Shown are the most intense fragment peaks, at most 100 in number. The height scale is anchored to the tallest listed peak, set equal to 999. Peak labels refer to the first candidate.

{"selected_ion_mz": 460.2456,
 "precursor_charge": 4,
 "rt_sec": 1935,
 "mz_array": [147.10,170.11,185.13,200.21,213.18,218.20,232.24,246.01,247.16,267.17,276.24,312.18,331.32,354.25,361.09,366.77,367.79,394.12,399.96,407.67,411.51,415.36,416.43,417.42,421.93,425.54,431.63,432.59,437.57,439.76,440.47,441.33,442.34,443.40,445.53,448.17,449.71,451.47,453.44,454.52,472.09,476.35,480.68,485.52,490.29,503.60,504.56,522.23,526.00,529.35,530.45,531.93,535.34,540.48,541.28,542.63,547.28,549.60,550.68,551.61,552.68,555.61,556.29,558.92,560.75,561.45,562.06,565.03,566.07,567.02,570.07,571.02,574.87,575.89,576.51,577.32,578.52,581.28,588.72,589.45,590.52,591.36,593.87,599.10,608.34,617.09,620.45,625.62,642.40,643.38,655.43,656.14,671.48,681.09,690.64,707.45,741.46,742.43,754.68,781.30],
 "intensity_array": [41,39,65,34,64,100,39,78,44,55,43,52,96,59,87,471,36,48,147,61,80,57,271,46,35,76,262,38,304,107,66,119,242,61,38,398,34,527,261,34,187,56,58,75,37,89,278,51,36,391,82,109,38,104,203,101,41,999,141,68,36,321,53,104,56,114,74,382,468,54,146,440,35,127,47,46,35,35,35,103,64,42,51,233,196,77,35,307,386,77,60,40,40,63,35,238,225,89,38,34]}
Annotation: 147.10 (y1 +K) | 218.20 (y2 +A) | 331.32 (y3 +L) | 589.45 (y5 +EE) | 416.43 (y7^2 +NK) | 549.60 (y9^2 +HE) | 366.77 (y9^3) | 599.10 (y10^2 +V) | 437.57 (y11^3 +L) | 529.35 (b4) | 642.40 (b5 +L) | 741.46 (b6 +V) | 439.76 (b7^2 +H) | 504.56 (b8^2 +E) | 625.62 (b10^2 +NK) | 565.03 (b14^3) | 442.34 (y4-H2O) | 561.45 (b9^2 or y14^3) | 530.45 (b4+i) | 643.38 (b5+i) | 742.43 (b6+i)
Shortlist:
1) RWGELVHENKEELAK: 0.99
Modifications: none
Chemical formula: C81H128N24O25
Precursor mass error: +2.7 ppm
Cleavages seen: 9 of 14
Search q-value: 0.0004
Order taken from the database: R1-E4, N9-K10

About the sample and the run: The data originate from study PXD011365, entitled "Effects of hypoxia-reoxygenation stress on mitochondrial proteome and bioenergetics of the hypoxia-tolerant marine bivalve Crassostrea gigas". organism=Magallana gigas. Experimental condition: material: gill mitochondria. Proteolysis was carried out with trypsin. Dissociation method: CID. Fragment masses are of low resolution, good to about 0.5 m/z.